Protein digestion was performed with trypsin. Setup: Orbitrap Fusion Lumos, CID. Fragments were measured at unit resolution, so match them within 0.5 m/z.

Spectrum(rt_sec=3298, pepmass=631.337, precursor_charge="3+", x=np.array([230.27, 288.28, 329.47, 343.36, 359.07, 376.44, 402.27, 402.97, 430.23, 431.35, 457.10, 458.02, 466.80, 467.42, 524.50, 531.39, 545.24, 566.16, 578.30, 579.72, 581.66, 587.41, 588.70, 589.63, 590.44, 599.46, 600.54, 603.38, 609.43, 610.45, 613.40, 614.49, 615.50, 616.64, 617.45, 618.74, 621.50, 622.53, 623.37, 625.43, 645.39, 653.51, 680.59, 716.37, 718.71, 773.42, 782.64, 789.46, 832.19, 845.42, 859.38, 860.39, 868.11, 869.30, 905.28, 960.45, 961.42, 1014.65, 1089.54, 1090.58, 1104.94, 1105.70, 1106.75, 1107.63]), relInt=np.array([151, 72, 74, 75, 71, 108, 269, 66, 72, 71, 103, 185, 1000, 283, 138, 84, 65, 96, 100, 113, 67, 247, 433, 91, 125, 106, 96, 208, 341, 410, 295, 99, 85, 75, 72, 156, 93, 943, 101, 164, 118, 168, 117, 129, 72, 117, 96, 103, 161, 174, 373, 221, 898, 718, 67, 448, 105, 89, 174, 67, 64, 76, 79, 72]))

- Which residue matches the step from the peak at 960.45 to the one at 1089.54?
  The difference is 129.09, which corresponds to glutamate (E), residue mass 129.04.

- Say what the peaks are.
  b1 (329.47) | y5^2 (402.27) | y6^2 (466.80) | y7^2 (524.50) | b7^2 (545.24) | b8-H2O^2 or y8-H2O^2 (579.72) | b3 (587.41) | b8^2 or y8^2 (588.70) | parent-H2O^3 (625.43) | y3 (645.39) | y9^2 (653.51) | b4 or y4 (716.37) | y11^2 (782.64) | b5 (845.42) | b11^2 (859.38) | b6 (960.45) | b6 13C (961.42) | b7 (1089.54) | b7 13C (1090.58)

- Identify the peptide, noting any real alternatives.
  [+229.1629]-VEEEEDESALK[+229.1629]R [99%]

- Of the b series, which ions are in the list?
  b1, b3, b5, b6, b7 and b11.

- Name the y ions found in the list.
  y3, y5, y6, y7, y9 and y11.

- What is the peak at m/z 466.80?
  The identity of the m/z 466.80 peak is y6^2: the last 6 residues (ESALKR), charge 2+.